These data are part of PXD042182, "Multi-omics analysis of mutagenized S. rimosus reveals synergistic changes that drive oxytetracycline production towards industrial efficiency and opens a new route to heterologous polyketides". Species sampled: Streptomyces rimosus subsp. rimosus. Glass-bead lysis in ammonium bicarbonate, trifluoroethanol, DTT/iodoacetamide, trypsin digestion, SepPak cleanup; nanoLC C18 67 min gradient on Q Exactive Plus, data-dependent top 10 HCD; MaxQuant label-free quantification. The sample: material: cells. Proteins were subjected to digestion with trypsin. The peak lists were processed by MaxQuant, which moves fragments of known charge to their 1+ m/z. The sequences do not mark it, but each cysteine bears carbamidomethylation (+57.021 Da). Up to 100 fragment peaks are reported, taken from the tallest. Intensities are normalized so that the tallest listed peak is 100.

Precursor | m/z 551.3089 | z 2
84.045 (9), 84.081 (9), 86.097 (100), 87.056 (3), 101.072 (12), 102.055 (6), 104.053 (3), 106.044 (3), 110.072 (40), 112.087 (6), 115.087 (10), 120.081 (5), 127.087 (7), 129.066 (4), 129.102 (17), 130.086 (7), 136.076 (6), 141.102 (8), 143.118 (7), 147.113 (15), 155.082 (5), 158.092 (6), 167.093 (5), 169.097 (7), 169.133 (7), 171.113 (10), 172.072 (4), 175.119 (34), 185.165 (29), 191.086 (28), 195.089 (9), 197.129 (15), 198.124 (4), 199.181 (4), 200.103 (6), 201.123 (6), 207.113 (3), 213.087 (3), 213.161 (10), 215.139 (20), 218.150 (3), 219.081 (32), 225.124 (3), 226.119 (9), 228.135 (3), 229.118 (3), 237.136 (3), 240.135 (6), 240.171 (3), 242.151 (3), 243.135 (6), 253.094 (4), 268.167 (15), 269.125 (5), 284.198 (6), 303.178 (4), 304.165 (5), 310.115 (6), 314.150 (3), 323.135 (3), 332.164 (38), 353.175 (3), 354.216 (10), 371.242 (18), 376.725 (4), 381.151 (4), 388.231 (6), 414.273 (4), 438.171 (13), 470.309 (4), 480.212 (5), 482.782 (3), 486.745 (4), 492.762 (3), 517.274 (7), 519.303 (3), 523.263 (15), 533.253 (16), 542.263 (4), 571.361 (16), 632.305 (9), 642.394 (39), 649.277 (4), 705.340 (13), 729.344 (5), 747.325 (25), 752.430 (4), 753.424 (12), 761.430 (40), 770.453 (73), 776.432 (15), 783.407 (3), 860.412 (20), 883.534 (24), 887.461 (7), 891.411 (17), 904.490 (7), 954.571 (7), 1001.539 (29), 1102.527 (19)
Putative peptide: M(+15.99)AIQATVPVR (0.99)
Mods: oxidation on M1
Elemental formula: C47H84N14O14S
Theoretical neutral mass: 1100.6012 Da
Intensity explained: 44%
Bond coverage: 8 of 9
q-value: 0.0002
Protein's organism: Streptomyces rimosus
Precursor neutral mass: 1100.603 Da
Fragment ions: immonium Q-NH3 (84.05) | immonium L/I (86.10) | immonium Q (101.07) | immonium M (104.05) | immonium R-NH3 (112.09) | b2-CH4SO (155.08) | y1-NH3 (158.09) | y1 (175.12) | a2 (191.09) | b2 (219.08) | b3-CH4SO (268.17) | a3 (304.17) | b3-H2O (314.15) | b3 (332.16) | y3-NH3 (354.22) | y3 (371.24) | y7-H2O(2+) (376.73) | y4 (470.31) | y5 (571.36) | b6 (632.31) | y6 (642.39) | y7-NH3 (753.42) | y7 (770.45) | y8 (883.53) | y9 (954.57)